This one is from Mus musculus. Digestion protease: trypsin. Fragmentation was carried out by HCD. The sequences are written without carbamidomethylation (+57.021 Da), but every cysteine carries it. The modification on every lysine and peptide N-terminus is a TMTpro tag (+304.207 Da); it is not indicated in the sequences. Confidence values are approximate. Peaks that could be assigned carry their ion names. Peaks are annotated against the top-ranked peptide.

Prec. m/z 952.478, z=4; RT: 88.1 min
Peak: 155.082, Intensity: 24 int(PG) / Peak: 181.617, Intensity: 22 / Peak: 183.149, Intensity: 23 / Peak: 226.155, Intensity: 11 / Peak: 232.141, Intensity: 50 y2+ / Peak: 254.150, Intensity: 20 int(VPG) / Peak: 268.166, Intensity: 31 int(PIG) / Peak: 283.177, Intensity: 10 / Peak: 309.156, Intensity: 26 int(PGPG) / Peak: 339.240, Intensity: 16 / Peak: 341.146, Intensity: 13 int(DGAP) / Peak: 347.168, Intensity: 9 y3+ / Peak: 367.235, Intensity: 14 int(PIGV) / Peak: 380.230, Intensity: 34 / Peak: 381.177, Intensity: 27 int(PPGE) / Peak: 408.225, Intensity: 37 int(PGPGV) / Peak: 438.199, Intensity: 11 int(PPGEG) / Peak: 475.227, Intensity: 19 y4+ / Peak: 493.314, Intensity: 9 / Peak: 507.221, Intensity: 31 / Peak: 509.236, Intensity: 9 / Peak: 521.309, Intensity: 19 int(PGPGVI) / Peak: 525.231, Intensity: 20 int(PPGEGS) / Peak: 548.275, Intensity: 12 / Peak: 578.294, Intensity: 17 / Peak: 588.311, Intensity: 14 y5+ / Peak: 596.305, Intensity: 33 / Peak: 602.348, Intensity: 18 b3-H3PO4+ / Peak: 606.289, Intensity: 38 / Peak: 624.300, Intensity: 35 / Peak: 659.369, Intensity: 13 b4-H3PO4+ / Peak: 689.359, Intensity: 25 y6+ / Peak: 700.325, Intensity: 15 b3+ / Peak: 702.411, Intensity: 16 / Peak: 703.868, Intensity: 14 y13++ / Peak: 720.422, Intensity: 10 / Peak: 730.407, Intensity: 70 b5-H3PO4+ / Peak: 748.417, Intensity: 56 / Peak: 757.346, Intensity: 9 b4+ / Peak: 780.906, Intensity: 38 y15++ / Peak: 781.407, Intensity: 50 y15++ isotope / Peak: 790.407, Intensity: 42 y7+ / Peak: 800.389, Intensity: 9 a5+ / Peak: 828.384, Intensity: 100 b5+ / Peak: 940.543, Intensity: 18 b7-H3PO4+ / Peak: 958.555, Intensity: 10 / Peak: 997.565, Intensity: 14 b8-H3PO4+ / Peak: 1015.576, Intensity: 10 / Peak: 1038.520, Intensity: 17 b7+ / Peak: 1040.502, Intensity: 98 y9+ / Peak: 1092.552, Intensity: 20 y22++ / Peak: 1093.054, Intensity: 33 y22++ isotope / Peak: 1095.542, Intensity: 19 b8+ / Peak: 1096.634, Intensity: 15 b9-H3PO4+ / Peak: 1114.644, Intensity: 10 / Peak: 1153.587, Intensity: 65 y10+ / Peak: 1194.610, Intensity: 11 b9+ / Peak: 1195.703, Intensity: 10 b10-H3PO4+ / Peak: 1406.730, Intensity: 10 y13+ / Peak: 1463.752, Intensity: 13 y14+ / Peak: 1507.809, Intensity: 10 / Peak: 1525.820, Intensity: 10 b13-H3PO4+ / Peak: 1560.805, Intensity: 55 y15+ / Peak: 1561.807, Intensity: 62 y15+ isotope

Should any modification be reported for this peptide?
Yep: phosphorylation on S1.

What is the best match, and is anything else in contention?
S(+79.97)LDGAPIGVVDQSPPGEGSVPGPGVISYTTIQDGR
Probability correct: 0.99

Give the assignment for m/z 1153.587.
You are looking at y10+ at m/z 1153.587, which corresponds to the last 10 residues (ISYTTIQDGR), charge 1+.